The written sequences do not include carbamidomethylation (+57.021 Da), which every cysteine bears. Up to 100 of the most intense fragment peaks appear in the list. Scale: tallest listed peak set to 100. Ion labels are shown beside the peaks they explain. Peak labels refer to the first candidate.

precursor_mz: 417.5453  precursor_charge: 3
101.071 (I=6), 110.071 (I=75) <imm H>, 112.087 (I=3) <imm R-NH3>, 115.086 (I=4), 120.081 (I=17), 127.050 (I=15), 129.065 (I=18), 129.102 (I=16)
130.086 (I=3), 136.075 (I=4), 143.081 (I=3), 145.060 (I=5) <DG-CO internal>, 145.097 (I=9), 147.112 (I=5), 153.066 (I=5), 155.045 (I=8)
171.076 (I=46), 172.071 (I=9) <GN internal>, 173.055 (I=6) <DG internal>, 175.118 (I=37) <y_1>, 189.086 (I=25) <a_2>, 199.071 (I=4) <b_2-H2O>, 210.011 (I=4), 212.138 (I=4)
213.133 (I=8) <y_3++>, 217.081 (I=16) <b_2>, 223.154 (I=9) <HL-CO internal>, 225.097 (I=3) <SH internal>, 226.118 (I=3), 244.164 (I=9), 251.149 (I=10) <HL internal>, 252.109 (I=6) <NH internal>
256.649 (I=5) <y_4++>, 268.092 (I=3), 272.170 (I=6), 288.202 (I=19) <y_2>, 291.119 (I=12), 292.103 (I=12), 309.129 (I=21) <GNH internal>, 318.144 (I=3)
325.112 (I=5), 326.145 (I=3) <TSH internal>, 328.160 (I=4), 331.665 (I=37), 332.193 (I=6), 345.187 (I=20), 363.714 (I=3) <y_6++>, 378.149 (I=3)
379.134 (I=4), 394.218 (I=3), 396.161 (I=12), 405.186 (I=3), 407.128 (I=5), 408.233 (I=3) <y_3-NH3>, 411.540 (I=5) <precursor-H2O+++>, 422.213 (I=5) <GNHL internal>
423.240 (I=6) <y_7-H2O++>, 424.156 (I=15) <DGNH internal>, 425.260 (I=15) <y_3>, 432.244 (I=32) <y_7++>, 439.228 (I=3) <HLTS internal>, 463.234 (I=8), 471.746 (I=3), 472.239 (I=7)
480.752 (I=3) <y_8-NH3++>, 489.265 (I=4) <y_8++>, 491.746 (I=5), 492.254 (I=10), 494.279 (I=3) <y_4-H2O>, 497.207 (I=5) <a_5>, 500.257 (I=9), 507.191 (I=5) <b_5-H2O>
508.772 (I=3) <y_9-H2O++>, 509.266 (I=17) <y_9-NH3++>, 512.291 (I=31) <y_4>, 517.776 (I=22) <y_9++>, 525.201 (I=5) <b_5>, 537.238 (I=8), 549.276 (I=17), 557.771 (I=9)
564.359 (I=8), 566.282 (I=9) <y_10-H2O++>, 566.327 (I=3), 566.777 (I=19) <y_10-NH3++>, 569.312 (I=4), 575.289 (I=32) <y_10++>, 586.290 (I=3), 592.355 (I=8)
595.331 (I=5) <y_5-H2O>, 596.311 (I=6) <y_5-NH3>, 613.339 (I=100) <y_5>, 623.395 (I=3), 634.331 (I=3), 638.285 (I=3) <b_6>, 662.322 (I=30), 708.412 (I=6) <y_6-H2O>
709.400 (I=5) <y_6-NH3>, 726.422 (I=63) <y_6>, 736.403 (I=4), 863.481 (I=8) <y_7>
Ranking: {"TDGNHLTSHLR": "99%"}
Modified residues: none; Chemical formula: C51H83N19O18; Calculated mass: 1249.6163 Da; Error: -1.8 ppm; Backbone bonds with an ion: 10 of 10; Specificity: one end was not made by the enzyme; Residues the ladder does not order: none

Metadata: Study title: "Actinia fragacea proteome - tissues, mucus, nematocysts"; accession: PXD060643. Derived from Actinia fragacea. Sample details: extract: SDT buffer protein extract, trypsin digest. For digestion, trypsin was used. Note that the data were acquired on Q Exactive HF with HCD fragmentation.